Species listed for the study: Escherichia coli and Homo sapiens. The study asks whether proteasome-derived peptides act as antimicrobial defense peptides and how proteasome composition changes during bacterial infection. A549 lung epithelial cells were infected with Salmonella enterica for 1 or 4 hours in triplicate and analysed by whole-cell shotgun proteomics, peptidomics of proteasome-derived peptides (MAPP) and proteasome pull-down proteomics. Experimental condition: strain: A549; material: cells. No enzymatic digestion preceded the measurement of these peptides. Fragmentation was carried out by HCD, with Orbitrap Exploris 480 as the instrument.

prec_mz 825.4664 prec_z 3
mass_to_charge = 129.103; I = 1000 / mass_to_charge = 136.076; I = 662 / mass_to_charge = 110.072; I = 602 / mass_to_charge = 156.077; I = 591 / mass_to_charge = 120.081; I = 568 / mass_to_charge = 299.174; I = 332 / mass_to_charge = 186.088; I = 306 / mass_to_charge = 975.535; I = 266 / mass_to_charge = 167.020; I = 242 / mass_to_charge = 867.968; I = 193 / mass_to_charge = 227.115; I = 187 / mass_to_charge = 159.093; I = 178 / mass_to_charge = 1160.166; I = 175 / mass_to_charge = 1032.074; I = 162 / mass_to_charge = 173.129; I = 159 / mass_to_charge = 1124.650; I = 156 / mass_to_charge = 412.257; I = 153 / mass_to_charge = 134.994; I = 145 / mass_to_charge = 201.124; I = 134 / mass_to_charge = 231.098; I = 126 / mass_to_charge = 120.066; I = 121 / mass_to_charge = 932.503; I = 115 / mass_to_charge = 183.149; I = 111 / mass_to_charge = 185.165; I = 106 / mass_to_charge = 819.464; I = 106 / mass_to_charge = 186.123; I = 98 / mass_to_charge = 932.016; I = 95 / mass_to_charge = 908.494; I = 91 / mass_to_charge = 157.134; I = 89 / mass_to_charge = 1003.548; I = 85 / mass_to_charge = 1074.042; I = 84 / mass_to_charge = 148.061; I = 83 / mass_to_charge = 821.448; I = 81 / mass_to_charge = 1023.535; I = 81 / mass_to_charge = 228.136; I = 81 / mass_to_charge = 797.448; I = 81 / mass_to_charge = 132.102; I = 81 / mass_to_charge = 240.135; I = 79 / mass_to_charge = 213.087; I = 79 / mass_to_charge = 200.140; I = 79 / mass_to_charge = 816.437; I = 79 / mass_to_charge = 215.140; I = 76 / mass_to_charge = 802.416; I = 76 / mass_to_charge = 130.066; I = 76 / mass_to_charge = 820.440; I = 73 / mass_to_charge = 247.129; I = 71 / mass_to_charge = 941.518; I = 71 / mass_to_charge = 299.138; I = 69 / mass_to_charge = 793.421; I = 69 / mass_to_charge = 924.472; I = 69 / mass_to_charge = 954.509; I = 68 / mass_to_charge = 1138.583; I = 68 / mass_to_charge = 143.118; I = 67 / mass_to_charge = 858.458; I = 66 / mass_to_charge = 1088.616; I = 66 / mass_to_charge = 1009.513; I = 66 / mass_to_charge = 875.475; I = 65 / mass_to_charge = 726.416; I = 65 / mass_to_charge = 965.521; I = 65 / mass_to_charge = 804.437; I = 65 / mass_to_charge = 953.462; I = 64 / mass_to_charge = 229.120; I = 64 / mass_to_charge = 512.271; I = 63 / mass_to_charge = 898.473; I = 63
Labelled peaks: imm H (110.072); y1 (156.077); b3 (299.174); b2 (186.088); y18++ (975.535); y16++ (867.968); y2 (227.115); b22++ (1160.166); y19++ (1032.074); b21++ (1124.650); b4 (412.257); prec-H2O+++ (819.464); y17++ (932.016); y9 (1023.535); y8 (924.472); y20++ (1088.616); y9++ (512.271)
Suggested sequence: ANLLLSKGAKNILDVARQLNDAH (99%)
Modified residues: none
Mass error: +0.3 ppm
Intensity explained: 37%
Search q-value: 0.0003
Protein match: Porphobilinogen deaminase (HMBS, P08397)
Precursor neutral mass: 2473.377 Da
Stretches of unproven order: A1-N2, G8-D14, A16-D21